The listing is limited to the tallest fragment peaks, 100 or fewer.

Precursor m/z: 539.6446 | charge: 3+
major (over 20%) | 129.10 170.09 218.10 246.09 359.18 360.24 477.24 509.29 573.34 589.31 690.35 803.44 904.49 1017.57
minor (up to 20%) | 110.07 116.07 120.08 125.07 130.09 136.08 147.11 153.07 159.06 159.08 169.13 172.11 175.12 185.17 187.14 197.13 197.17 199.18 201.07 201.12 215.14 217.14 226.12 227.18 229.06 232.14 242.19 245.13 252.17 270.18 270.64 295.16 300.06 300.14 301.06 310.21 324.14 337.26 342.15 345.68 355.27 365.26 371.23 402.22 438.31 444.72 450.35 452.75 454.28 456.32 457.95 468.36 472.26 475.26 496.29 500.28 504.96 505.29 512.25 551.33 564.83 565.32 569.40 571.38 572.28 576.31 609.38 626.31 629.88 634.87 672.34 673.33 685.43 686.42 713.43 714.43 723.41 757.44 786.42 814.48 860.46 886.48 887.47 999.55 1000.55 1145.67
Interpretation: TGKANKITITNDKGR
Estimated confidence: 0.90
Mods: none | Elemental formula: C67H121N23O23 | Theoretical neutral mass: 1615.9006 Da | Mass error: +7.0 ppm | Order not fixed by the main ion series: T1-G2, K3-N5
Interpreted peaks: 159.08: b2 | 172.11: y3-NH3++ | 175.12: y1 | 187.14: IT-CO internal | 197.13: IT-H2O internal | 215.14: IT internal | 232.14: y2 | 242.19: KI internal | 295.16: y5++ | 345.68: y6++ | 360.24: y3 | 402.22: y7++ | 452.75: y8++ | 456.32: KITI internal | 475.26: y4 | 500.28: y9-H2O++ | 509.29: y9++ | 572.28: y5-NH3 | 573.34: y10++ | 589.31: y5 | 672.34: y6-H2O | 673.33: y6-NH3 | 685.43: a7 | 690.35: y6 | 713.43: b7 | 786.42: y7-NH3 | 803.44: y7 | 814.48: b8 | 886.48: y8-H2O | 887.47: y8-NH3 | 904.49: y8 | 999.55: y9-H2O | 1000.55: y9-NH3 | 1017.57: y9 | 1145.67: y10

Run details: Organism(s): Homo sapiens. Fragmentation by HCD.